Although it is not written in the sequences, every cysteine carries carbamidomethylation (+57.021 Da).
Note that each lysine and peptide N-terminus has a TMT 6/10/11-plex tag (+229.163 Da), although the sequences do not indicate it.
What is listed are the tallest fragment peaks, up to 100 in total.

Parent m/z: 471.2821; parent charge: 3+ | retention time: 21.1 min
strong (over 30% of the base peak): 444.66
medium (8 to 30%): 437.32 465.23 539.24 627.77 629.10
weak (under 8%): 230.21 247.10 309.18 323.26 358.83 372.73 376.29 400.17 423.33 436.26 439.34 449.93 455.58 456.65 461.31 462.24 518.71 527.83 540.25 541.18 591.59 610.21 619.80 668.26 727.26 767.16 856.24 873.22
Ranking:
#1 RTASVEYK (confident, 99%)
Mods: only the fixed ones
Chemical formula: C57[13C]8H108N14[15N]2O18
Theoretical neutral mass: 1410.8237 Da
Mass error: +0.6 ppm
Matched intensity: 25%
Bonds covered: 4 of 7
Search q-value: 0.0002
Order taken from the database: R1-S4
Assignments: b6^2 (437.32), y2 (539.24), parent-H2O^3 (465.23), y1 (376.29), y3 (668.26), b4^2 (323.26), b5^2 (372.73), b5-NH3 (727.26), b7^2 (518.71)

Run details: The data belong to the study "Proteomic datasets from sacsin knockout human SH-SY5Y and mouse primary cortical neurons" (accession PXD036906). The sample comes from Mus musculus. Protein cleavage by trypsin. Fragment ions were generated by CID. Low-resolution MS/MS; allow 0.5 m/z on fragment masses.